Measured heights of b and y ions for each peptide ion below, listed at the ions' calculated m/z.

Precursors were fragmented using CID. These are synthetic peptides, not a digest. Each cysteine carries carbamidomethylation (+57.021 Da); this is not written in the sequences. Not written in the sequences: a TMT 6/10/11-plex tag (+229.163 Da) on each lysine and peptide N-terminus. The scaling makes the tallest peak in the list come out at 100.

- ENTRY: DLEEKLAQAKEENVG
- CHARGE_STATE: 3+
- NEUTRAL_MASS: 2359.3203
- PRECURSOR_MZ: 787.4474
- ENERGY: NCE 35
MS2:
    345.197 , 19 b1
    458.281 , 6 b2
    537.316 , 53 b5(2+)
    587.324 , 33 b3
    587.817 , 3 y9(2+)
    593.858 , 61 b6(2+)
    629.376 , 75 b7(2+)
    693.406 , 47 b8(2+)
    716.366 , 19 b4
    822.988 , 33 y11(2+)
    887.509 , 39 y12(2+)
    904.494 , 25 y6
    907.553 , 11 b10(2+)
    952.030 , 14 y13(2+)
    972.074 , 8 b11(2+)
    975.531 , 28 y7
    1008.573 , 69 y14(2+)
    1036.596 , 14 b12(2+)
    1073.624 , 6 b5
    1093.617 , 61 b13(2+)
    1103.589 , 100 y8
    1174.627 , 25 y9
    1186.708 , 6 b6
    1257.745 , 3 b7
    1287.711 , 8 y10
    1385.804 , 3 b8

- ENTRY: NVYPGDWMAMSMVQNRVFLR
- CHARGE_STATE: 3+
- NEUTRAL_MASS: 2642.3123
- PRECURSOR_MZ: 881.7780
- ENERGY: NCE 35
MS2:
    288.203 , 2 y2
    344.213 , 30 b1
    345.724 , 10 y5(2+)
    402.746 , 2 y6(2+)
    435.271 , 8 y3
    443.282 , 42 b2
    466.775 , 2 y7(2+)
    516.309 , 3 y8(2+)
    534.340 , 12 y4
    581.829 , 2 y9(2+)
    606.345 , 84 b3
    625.345 , 8 y10(2+)
    690.441 , 8 y5
    703.398 , 23 b4
    726.384 , 9 y12(2+)
    760.419 , 20 b5
    791.904 , 16 y13(2+)
    804.484 , 9 y6
    875.446 , 5 b6
    884.944 , 41 y14(2+)
    932.542 , 7 y7
    942.458 , 12 y15(2+)
    970.968 , 14 y16(2+)
    1019.495 , 100 y17(2+)
    1031.611 , 6 y8
    1055.497 , 17 b16(2+)
    1061.525 , 20 b7
    1101.026 , 97 y18(2+)
    1105.031 , 8 b17(2+)
    1150.561 , 49 y19(2+)
    1162.651 , 5 y9
    1178.566 , 28 b18(2+)
    1192.566 , 7 b8
    1235.108 , 34 b19(2+)
    1249.683 , 5 y10
    1263.603 , 8 b9
    1380.724 , 2 y11
    1451.761 , 1 y12
    1481.675 , 2 b11
    1612.716 , 1 b12

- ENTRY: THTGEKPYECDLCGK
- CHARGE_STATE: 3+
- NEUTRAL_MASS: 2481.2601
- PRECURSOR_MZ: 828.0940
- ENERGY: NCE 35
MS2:
    331.218 , 7 b1
    376.276 , 9 y1
    433.297 , 12 y2
    468.277 , 9 b2
    555.760 , 2 y7(2+)
    556.827 , 36 b6(2+)
    569.324 , 7 b3
    593.328 , 18 y3
    605.353 , 2 b7(2+)
    626.346 , 4 b4
    637.291 , 5 y8(2+)
    685.818 , 11 y9(2+)
    686.885 , 21 b8(2+)
    706.412 , 68 y4
    751.406 , 27 b9(2+)
    755.389 , 25 b5
    821.439 , 5 y5
    831.422 , 2 b10(2+)
    864.447 , 32 y10(2+)
    888.935 , 100 b11(2+)
    928.968 , 4 y11(2+)
    945.477 , 12 b12(2+)
    957.479 , 30 y12(2+)
    981.469 , 23 y6
    1008.003 , 12 y13(2+)
    1025.492 , 7 b13(2+)
    1054.003 , 4 b14(2+)
    1076.532 , 23 y14(2+)
    1110.512 , 9 y7
    1112.646 , 9 b6
    1209.699 , 4 b7
    1273.575 , 4 y8
    1370.628 , 21 y9
    1372.763 , 5 b8
    1501.805 , 7 b9

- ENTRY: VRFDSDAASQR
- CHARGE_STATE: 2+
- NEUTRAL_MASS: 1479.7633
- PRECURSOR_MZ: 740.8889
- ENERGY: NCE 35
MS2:
    329.239 , 3 b1
    390.210 , 1 y3
    461.247 , 2 y4
    475.251 , 8 b6(2+)
    485.340 , 4 b2
    532.284 , 100 y5
    546.288 , 2 b8(2+)
    576.773 , 1 y10(2+)
    589.804 , 3 b9(2+)
    632.408 , 3 b3
    647.311 , 3 y6
    653.833 , 9 b10(2+)
    734.343 , 13 y7
    747.435 , 20 b4
    834.467 , 2 b5
    849.370 , 3 y8
    949.494 , 85 b6
    996.438 , 6 y9
    1020.531 , 3 b7
    1091.568 , 2 b8
    1178.600 , 1 b9
    1306.659 , 8 b10

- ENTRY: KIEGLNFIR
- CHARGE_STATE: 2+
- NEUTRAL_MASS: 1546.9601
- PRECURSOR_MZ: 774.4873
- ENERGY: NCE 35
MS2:
    288.203 , 2 y2
    435.271 , 5 y3
    443.792 , 5 b4(2+)
    500.334 , 11 b5(2+)
    549.314 , 6 y4
    557.355 , 68 b6(2+)
    587.428 , 42 b1
    630.889 , 100 b7(2+)
    662.398 , 4 y5
    687.431 , 57 b8(2+)
    700.512 , 16 b2
    719.420 , 82 y6
    829.555 , 58 b3
    848.462 , 19 y7
    886.576 , 7 b4
    961.547 , 40 y8
    999.660 , 13 b5
    1113.703 , 19 b6
    1260.772 , 20 b7
    1373.856 , 31 b8